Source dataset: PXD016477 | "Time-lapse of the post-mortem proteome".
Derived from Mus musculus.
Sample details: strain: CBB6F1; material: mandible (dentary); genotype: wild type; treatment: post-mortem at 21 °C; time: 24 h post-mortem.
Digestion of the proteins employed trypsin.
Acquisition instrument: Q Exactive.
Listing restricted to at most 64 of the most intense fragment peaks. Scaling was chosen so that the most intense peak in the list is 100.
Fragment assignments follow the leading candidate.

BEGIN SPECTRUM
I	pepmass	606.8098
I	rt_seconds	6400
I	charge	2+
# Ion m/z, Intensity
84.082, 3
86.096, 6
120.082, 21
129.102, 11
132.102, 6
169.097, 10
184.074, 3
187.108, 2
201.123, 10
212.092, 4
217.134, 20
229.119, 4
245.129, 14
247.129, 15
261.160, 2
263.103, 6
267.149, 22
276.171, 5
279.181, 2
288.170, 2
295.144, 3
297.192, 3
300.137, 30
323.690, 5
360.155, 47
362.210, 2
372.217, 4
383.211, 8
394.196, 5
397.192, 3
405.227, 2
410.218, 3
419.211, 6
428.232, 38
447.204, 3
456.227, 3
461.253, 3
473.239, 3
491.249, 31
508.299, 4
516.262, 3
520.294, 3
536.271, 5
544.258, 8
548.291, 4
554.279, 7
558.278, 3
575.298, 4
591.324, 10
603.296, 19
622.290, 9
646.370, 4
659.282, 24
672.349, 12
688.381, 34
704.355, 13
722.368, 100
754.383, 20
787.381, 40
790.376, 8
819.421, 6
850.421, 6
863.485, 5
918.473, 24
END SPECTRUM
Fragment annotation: 132.102 -> y1; 247.129 -> y2; 394.196 -> y3; 491.249 -> y4; 622.290 -> y5; 790.376 -> y7; 918.473 -> y8; 295.144 -> b2; 520.294 -> b4; 591.324 -> b5; 722.368 -> b6; 819.421 -> b7; 410.218 -> b7^2+; 229.119 -> y2-H2O; 473.239 -> y4-H2O; 405.227 -> b3-H2O; 704.355 -> b6-H2O; 267.149 -> a2; 297.192 -> int. KPA; 300.137 -> int. PAM; 360.155 -> int. PFD; 397.192 -> int. PAMP; 428.232 -> int. KPAM; 447.204 -> int. AMPF; 544.258 -> int. PAMPF; 659.282 -> int. PAMPFD; 84.082 -> imm K-NH3; 86.096 -> imm L/I; 120.082 -> imm F
Likeliest peptide: FFKPAMPFDL
Reliability: secure
Calculated mass: 1211.6049 Da
Mass error: +0.1 ppm
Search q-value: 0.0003
Termini: one end was not made by the enzyme